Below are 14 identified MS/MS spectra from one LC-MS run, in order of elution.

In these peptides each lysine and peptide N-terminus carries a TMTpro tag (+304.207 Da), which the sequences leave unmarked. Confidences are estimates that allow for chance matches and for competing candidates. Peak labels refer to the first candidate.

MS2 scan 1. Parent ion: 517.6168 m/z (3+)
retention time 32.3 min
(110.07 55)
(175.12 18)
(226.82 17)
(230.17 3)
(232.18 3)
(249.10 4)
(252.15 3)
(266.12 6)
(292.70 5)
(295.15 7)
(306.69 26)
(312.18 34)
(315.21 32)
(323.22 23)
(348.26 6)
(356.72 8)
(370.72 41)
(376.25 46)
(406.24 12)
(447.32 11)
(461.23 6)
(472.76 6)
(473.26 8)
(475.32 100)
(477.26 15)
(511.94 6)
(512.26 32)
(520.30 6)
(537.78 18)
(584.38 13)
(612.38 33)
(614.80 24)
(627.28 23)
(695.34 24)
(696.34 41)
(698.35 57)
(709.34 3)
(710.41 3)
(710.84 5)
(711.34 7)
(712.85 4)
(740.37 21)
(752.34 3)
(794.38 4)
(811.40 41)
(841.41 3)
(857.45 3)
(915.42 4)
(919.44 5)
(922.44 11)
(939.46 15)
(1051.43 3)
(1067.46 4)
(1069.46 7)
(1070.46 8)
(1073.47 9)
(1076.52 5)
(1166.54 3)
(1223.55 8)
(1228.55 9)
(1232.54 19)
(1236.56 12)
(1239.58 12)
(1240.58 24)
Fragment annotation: {"imm. H": 110.07, "y1": 175.12, "internal-HQ": 266.12, "y2-NH3": 295.15, "b3++": 306.69, "y2": 312.18, "a1": 348.26, "b4++": 370.72, "b1": 376.25, "b5++": 406.24, "a2": 447.32, "y8-H2O++": 461.23, "b2": 475.32, "precursor-NH3+++": 511.94, "y4": 512.26, "b7++": 520.30, "a3": 584.38, "b3": 612.38, "y5": 627.28, "y6": 740.37, "y7-NH3": 794.38, "y7": 811.40, "y8-NH3": 922.44, "y8": 939.46, "y9": 1076.52}
Hits:
1) AVHQALDAEHR (confidence 99%)
Explained intensity: 56%
Neutral mass: 1549.829 Da

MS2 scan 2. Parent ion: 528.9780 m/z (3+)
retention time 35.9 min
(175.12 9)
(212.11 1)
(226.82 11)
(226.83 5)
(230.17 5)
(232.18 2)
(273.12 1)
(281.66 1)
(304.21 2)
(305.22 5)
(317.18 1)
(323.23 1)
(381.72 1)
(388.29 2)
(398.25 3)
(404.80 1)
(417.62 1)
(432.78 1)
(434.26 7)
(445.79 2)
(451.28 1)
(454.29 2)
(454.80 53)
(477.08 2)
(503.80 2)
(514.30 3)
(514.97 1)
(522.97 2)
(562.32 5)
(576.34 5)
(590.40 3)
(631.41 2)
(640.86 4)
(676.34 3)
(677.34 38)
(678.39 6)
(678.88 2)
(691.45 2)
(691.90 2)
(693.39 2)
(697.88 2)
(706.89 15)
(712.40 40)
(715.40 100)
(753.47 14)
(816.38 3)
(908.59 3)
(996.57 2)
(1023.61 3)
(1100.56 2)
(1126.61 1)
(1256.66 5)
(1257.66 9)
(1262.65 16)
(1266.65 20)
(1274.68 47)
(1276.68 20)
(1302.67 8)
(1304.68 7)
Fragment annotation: {"y1": 175.12, "y2++": 304.21, "whole tag": 305.22, "y4++": 398.25, "b1": 434.26, "y5-H2O++": 445.79, "y5++": 454.80, "y6-NH3++": 503.80, "precursor-H2O+++": 522.97, "b2": 562.32, "y7++": 576.34, "y2-NH3": 590.40, "b3": 677.34, "y3-NH3": 691.45, "y5": 908.59, "y6": 1023.61}
Hits:
1) EQDISTKR (confidence 99%)
Explained intensity: 27%
Neutral mass: 1583.912 Da

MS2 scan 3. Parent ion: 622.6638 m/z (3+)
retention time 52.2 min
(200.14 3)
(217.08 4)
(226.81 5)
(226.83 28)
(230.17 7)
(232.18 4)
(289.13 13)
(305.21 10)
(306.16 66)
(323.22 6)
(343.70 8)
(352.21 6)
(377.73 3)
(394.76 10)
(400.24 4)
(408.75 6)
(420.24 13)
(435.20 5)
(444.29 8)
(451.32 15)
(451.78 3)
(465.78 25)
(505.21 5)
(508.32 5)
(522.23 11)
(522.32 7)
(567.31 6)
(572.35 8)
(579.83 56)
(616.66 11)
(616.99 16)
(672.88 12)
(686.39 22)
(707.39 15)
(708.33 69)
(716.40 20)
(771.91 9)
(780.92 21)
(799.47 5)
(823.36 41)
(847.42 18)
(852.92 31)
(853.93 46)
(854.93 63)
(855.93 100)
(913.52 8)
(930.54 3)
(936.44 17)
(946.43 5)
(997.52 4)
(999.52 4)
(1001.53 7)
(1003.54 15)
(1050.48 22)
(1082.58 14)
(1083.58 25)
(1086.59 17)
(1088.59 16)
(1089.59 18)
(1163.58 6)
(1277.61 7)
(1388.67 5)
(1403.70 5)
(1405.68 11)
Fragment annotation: {"internal-SE": 217.08, "y2-NH3": 289.13, "whole tag": 305.21, "y2": 306.16, "b3-NH3++": 343.70, "b3++": 352.21, "b4-NH3++": 400.24, "b4++": 408.75, "y3": 435.20, "b5++": 465.78, "y4-NH3": 505.21, "y4": 522.23, "b6++": 522.32, "b2-NH3": 572.35, "b7++": 579.83, "precursor-H2O+++": 616.66, "precursor-NH3+++": 616.99, "b9++": 672.88, "b3-NH3": 686.39, "b10-H2O++": 707.39, "y6": 708.33, "b10++": 716.40, "b11-H2O++": 771.91, "b11++": 780.92, "b4-NH3": 799.47, "y7": 823.36, "b5-NH3": 913.52, "b5": 930.54, "y8": 936.44, "y9": 1050.48, "y10": 1163.58, "y11": 1277.61, "y12": 1405.68}
Hits:
1) RQNLNIDSVSEMR (confidence 99%)
Explained intensity: 52%
Neutral mass: 1864.970 Da

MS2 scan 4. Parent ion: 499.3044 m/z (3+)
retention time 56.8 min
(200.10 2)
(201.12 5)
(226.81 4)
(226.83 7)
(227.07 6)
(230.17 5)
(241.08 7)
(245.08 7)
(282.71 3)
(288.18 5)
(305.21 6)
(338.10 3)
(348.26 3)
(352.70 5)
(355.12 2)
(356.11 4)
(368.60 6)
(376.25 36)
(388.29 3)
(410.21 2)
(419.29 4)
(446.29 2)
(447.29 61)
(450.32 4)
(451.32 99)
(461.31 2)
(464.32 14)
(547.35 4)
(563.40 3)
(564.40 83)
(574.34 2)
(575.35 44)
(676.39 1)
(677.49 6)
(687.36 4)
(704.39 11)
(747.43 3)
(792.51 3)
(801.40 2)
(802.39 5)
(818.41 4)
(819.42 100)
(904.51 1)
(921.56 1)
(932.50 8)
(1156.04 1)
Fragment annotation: {"internal-AQ": 200.10, "internal-ED-H2O": 227.07, "internal-ED": 245.08, "y2++": 282.71, "whole tag": 305.21, "a1": 348.26, "b1": 376.25, "a2": 419.29, "b2": 447.29, "y1": 451.32, "a3": 547.35, "y2": 564.40, "b3": 575.35, "a4": 676.39, "y3": 677.49, "b4-NH3": 687.36, "b4": 704.39, "y4": 792.51, "b5-H2O": 801.40, "b5-NH3": 802.39, "b5": 819.42, "a6": 904.51, "y5": 921.56, "b6": 932.50}
Hits:
1) AAQEDILK (confidence 99%)
Explained intensity: 84%
Neutral mass: 1494.891 Da

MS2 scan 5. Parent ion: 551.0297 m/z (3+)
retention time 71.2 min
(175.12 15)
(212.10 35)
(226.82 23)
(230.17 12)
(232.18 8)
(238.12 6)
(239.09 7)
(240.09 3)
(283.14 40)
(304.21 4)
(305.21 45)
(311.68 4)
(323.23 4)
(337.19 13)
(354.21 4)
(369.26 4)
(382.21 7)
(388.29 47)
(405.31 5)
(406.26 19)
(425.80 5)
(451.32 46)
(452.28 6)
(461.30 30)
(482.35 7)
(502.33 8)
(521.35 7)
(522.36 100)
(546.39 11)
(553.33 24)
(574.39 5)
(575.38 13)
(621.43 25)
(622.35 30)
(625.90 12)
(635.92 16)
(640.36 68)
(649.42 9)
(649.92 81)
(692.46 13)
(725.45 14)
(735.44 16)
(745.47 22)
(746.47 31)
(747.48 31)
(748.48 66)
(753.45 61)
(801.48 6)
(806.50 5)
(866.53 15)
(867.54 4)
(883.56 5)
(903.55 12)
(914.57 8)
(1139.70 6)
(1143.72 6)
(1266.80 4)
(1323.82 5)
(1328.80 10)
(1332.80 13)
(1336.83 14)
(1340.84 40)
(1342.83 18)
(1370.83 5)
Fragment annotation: {"y1": 175.12, "whole tag": 305.21, "b1++": 369.26, "b2++": 425.80, "b3++": 482.35, "y4": 502.33, "b5++": 575.38, "b6++": 625.90, "y7": 801.48, "y8": 914.57}
Hits:
1) KLLGETLLR (confidence 90%)
Explained intensity: 10%
Neutral mass: 1650.067 Da

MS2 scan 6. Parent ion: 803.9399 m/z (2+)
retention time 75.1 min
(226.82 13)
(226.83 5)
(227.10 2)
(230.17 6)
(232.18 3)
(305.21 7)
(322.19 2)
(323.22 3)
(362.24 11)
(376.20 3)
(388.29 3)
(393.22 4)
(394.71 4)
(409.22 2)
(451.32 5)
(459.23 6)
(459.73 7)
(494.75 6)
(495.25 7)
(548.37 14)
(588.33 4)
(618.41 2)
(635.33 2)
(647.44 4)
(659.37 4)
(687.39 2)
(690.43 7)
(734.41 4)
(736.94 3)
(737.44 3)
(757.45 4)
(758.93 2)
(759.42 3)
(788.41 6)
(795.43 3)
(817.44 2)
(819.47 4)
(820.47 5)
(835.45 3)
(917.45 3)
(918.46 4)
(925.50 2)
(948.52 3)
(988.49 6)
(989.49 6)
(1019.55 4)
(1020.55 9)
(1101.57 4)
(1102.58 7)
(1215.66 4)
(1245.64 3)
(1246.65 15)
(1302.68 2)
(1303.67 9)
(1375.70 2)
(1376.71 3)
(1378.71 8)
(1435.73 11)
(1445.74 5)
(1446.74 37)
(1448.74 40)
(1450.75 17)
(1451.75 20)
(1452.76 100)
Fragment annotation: {"whole tag": 305.21, "y2": 322.19, "b1": 362.24, "y3-NH3": 376.20, "y3": 393.22, "b3": 588.33, "b4": 659.37, "y6": 690.43, "b5": 788.41, "precursor-NH3++": 795.43, "y7": 819.47, "b6": 917.45, "y8": 948.52, "b7": 988.49, "b7 isotope": 989.49, "y9": 1019.55, "b8": 1101.57, "y11": 1245.64}
Hits:
1) GPEAEEALIAFR (confidence 90%)
Explained intensity: 17%
Neutral mass: 1605.865 Da

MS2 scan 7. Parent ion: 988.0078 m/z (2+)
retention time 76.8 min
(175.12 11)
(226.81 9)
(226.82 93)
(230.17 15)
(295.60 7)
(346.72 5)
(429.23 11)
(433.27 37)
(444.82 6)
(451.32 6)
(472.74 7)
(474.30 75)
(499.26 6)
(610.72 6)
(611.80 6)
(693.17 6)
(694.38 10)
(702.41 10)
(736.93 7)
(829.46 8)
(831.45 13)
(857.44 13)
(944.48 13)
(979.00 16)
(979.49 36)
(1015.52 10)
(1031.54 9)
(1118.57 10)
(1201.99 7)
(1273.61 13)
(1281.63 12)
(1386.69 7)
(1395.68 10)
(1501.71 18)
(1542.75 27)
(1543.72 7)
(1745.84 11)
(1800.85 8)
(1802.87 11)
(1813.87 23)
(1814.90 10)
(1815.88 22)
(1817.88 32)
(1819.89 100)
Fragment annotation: {"y1": 175.12, "b1": 433.27, "y4": 474.30, "b3": 694.38, "y6": 702.41, "a4": 829.46, "y7": 831.45, "b4": 857.44, "b5": 944.48, "precursor-H2O++": 979.00, "precursor-NH3++": 979.49, "b6": 1015.52, "y9": 1031.54, "y10": 1118.57, "b8": 1273.61, "y11": 1281.63, "b9": 1386.69, "y12": 1395.68, "b10": 1501.71, "y13": 1542.75}
Hits:
1) QFNYSAEELDSVIR (confidence 99%)
Explained intensity: 46%
Neutral mass: 1974.001 Da

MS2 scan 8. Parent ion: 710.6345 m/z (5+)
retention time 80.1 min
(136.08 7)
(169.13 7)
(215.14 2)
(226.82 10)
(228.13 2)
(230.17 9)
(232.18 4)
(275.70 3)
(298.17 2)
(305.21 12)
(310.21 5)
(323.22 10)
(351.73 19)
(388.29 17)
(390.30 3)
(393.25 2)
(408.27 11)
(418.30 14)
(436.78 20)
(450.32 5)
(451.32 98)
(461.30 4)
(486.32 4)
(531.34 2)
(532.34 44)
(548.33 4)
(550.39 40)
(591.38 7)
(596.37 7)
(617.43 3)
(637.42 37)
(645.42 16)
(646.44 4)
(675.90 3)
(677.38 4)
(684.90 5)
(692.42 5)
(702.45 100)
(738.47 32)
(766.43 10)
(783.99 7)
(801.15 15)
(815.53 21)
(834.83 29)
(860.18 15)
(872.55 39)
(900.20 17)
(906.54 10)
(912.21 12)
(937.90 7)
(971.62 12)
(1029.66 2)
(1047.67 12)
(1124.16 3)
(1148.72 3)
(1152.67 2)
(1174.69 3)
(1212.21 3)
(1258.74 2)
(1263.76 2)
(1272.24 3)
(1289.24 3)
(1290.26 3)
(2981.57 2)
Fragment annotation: {"imm. Y": 136.08, "internal-LT": 215.14, "internal-NL": 228.13, "y2++": 275.70, "internal-TPV": 298.17, "whole tag": 305.21, "y3-H2O++": 310.21, "a1": 390.30, "b1": 418.30, "y1": 451.32, "b2": 532.34, "internal-KD": 548.33, "y2": 550.39, "internal-TGK": 591.38, "internal-YK": 596.37, "a3": 617.43, "y3": 637.42, "b3": 645.42, "internal-KDE": 677.38, "internal-TGKT": 692.42, "b4": 702.45, "y4": 738.47, "b9++": 783.99, "b14+++": 801.15, "b5": 815.53, "b15+++": 834.83, "y15+++": 860.18, "b6": 872.55, "b17+++": 900.20, "y17+++": 912.21, "b18+++": 937.90, "b7": 971.62, "y7-H2O": 1029.66, "y7": 1047.67, "y8": 1148.72}
Hits:
1) INLGIGVYKDETGKTPVLTSVK (confidence 99%)
Explained intensity: 78%
Neutral mass: 3548.136 Da

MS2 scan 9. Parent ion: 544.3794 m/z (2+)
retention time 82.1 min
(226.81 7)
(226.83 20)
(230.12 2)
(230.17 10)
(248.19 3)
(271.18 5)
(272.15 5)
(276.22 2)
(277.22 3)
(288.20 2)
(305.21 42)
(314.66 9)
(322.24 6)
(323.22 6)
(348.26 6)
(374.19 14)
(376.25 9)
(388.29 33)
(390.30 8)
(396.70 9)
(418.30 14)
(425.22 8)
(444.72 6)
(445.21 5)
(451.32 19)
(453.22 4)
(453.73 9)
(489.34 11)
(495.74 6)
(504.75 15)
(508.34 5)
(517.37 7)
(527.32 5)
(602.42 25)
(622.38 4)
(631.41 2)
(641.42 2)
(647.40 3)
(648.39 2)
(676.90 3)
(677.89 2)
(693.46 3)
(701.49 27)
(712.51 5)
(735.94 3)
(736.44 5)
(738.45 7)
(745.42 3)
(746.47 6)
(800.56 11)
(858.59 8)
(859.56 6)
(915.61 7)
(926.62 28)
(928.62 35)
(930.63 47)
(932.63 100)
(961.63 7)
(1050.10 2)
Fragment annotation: {"y2-NH3": 271.18, "y2": 288.20, "whole tag": 305.21, "a1": 348.26, "b1": 376.25, "b2": 489.34, "b3": 602.42, "b4": 701.49, "y6": 712.51, "b5": 800.56}
Hits:
1) ALLVVLR (confidence 90%)
Explained intensity: 21%
Neutral mass: 1086.744 Da

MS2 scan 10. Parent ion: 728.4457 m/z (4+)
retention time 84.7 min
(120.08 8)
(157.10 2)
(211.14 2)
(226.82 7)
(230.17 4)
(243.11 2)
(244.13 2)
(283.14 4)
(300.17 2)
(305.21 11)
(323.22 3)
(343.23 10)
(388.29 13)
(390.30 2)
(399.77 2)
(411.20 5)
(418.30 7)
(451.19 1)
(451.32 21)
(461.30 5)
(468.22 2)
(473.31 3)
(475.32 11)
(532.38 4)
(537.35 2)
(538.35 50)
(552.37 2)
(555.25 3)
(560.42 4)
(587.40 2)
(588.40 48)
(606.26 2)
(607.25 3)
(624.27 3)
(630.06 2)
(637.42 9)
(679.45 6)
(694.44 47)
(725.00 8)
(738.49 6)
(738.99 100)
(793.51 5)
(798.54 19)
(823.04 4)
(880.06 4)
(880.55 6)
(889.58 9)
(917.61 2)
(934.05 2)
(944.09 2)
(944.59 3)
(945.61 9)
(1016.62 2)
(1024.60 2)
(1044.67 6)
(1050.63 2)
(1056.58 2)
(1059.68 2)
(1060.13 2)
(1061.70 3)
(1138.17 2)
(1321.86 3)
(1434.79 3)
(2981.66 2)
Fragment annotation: {"imm. F": 120.08, "internal-VG": 157.10, "internal-LP": 211.14, "internal-NQ": 243.11, "internal-SVG": 244.13, "internal-PAN": 283.14, "whole tag": 305.21, "a1": 390.30, "internal-PANQ": 411.20, "b1": 418.30, "y1": 451.32, "internal-PANQG": 468.22, "b2": 475.32, "internal-VK": 532.38, "y2": 538.35, "internal-PANQGS": 555.25, "b3": 588.40, "y3": 637.42, "internal-FVK": 679.45, "y4": 694.44, "b8++": 738.99, "y5": 793.51, "b5": 798.54, "b10++": 823.04, "b11++": 880.06, "internal-PLFVK": 889.58, "a6": 917.61, "y13++": 934.05, "b12++": 944.09, "b12++ isotope": 944.59, "b6": 945.61, "y8": 1024.60, "b7": 1044.67, "b15-H2O++": 1050.63, "y12": 1434.79}
Hits:
1) LGLPLFVKPANQGSSVGVSK (confidence 99%)
Explained intensity: 79%
Neutral mass: 2909.754 Da

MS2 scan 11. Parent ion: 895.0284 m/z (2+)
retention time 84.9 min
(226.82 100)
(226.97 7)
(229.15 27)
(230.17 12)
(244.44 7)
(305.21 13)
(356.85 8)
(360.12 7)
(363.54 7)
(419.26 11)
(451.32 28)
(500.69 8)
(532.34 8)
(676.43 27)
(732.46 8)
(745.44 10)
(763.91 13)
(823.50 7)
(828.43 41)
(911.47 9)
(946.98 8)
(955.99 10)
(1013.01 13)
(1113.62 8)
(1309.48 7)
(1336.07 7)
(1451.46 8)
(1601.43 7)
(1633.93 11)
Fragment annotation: {"whole tag": 305.21, "b1": 419.26, "y1": 451.32, "b2": 532.34, "y4": 676.43, "b4": 732.46, "y5": 823.50, "b7": 1113.62}
Hits:
1) NISLSFFPGAK (confidence 99%)
Explained intensity: 25%
Neutral mass: 1788.042 Da

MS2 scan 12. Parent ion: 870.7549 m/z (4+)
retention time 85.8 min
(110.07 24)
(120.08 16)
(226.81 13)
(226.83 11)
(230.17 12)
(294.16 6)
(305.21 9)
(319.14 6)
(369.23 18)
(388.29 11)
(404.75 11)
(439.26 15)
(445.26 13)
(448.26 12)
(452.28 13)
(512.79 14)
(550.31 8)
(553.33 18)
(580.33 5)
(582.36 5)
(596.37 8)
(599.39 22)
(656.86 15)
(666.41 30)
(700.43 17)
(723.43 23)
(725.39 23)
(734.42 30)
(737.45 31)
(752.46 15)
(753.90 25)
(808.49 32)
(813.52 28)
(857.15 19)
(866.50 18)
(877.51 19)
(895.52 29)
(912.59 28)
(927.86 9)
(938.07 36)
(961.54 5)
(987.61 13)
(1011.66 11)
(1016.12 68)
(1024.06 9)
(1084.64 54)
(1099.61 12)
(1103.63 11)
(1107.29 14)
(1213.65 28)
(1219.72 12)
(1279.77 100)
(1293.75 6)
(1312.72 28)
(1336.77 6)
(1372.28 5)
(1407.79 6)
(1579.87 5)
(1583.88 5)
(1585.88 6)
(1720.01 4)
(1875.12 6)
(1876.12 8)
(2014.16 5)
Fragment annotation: {"imm. H": 110.07, "imm. F": 120.08, "internal-VHG": 294.16, "whole tag": 305.21, "internal-FGN": 319.14, "b1": 452.28, "b2": 553.33, "y5-NH3": 582.36, "internal-YK": 596.37, "y5": 599.39, "b3": 666.41, "y6": 700.43, "y17+++": 723.43, "b11++": 725.39, "b15+++": 734.42, "b4": 737.45, "internal-GVYK": 752.46, "b12++": 753.90, "b5": 808.49, "y7": 813.52, "precursor-NH3++++": 866.50, "b6-H2O": 877.51, "b6": 895.52, "y8": 912.59, "y14++": 938.07, "y15++": 987.61, "y9": 1011.66, "y16++": 1016.12, "y17++": 1084.64, "b8": 1099.61, "b9": 1213.65, "y20++": 1219.72, "y12": 1279.77, "b10": 1312.72, "y22++": 1336.77, "y23++": 1372.28, "y24++": 1407.79, "y14": 1875.12, "y14 isotope": 1876.12}
Hits:
1) FTIAASFGNVHGVYKPGNVVLTPTILR (confidence 99%)
Explained intensity: 77%
Neutral mass: 3478.990 Da

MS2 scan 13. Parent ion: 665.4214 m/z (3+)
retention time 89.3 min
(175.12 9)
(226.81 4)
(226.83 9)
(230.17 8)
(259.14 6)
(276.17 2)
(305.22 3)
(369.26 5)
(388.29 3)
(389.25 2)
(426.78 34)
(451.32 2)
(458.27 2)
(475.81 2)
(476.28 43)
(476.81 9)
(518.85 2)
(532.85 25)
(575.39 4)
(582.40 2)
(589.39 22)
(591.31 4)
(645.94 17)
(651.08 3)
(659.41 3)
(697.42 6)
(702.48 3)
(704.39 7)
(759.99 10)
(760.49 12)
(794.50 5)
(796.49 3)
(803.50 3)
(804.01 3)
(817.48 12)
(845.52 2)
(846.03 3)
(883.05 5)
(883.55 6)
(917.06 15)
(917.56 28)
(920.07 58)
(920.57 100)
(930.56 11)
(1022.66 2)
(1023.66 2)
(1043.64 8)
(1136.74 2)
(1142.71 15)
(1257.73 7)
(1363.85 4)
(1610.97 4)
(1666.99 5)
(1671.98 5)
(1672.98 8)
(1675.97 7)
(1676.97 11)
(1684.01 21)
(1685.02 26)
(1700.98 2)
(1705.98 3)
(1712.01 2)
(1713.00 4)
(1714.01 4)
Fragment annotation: {"y1": 175.12, "y2-NH3": 259.14, "y2": 276.17, "whole tag": 305.22, "b1++": 369.26, "y3": 389.25, "b2++": 426.78, "y4-H2O": 458.27, "y4": 476.28, "b4++": 532.85, "b5++": 589.39, "y5": 591.31, "b6++": 645.94, "precursor-H2O+++": 659.41, "b7++": 702.48, "y6": 704.39, "b8++": 759.99, "b8++ isotope": 760.49, "b9-H2O++": 794.50, "b9++": 803.50, "b9++ isotope": 804.01, "y7": 817.48, "y8": 930.56, "y9": 1043.64, "y10": 1142.71, "y11": 1257.73}
Hits:
1) KDVIILLDSITR (confidence 99%)
Explained intensity: 41%
Neutral mass: 1993.242 Da

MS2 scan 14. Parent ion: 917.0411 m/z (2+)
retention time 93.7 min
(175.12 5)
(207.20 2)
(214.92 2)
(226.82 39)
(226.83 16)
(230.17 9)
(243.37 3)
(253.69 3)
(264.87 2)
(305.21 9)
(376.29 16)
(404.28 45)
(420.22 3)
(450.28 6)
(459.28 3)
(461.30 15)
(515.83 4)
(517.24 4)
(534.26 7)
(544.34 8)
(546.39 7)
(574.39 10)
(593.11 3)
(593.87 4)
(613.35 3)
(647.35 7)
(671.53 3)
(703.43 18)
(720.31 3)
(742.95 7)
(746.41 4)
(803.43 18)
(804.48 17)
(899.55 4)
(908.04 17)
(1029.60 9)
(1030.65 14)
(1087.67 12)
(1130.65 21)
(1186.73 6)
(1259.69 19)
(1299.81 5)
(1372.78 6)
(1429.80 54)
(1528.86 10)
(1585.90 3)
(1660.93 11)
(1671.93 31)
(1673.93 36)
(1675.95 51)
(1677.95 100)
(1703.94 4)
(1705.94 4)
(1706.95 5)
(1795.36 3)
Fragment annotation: {"y1": 175.12, "whole tag": 305.21, "a1": 376.29, "b1": 404.28, "y4": 420.22, "b2": 461.30, "y5-NH3": 517.24, "y5": 534.26, "a3": 546.39, "b3": 574.39, "y6": 647.35, "b4": 703.43, "y7": 746.41, "y8": 803.43, "b5": 804.48, "b6-H2O": 899.55, "precursor-H2O++": 908.04, "y10": 1029.60, "b7": 1030.65, "b8": 1087.67, "y11": 1130.65, "b9": 1186.73, "y12": 1259.69, "b10": 1299.81, "y13": 1372.78, "y14": 1429.80}
Hits:
1) VGLETLLGVLNASSR (confidence 99%)
Explained intensity: 48%
Neutral mass: 1832.068 Da

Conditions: enzyme=trypsin. Instrument | Orbitrap Fusion Lumos.